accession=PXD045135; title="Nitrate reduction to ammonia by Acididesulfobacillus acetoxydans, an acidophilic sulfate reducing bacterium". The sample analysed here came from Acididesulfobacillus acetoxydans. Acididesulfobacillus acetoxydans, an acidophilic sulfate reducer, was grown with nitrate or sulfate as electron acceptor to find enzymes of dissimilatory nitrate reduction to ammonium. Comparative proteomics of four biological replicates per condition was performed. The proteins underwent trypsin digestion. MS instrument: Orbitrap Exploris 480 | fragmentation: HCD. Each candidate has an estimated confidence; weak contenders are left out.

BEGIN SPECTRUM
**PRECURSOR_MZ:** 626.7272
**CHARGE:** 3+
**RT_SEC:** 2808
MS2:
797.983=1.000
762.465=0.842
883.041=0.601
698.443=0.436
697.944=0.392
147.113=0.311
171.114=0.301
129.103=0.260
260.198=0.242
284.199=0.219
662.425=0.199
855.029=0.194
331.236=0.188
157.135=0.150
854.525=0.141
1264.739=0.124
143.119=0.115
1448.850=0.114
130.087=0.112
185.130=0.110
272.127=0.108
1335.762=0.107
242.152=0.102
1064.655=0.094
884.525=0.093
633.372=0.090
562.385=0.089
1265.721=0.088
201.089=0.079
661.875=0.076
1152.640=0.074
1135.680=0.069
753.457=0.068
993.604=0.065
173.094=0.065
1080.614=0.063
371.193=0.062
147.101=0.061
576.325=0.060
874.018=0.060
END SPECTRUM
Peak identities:
147.113 → y1 +K
260.198 → y2 +L
331.236 → y3 +A
562.385 → y10++
662.425 → y12++ +AE
697.944 → y13++ +A
762.465 → y14++ +E
797.983 → y15++ +A
854.525 → y16++ +L
883.041 → y17++ +G
171.114 → b2 +LG
284.199 → b3 +L
129.103 → y1-H2O
130.087 → y1-NH3
753.457 → y14-H2O++
143.119 → a2
157.135 → internal LA-CO
173.094 → internal AE-CO
185.130 → internal LA
201.089 → internal AE
242.152 → internal GLA
272.127 → internal AEA
371.193 → internal GLAE
698.443 → y13++ iso1
855.029 → y16++ iso1
Best match: LGLAEAAESLRPLLIALK [0.99]
PTMs: none
Chemical formula: C86H152N22O24
Error: +13.2 ppm
Backbone bonds with an ion: 10 of 17
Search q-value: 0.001
Organism: Acididesulfobacillus acetoxydans
Neutral mass: 1877.160 Da
Stretches of unproven order: A7-E8, S9-I15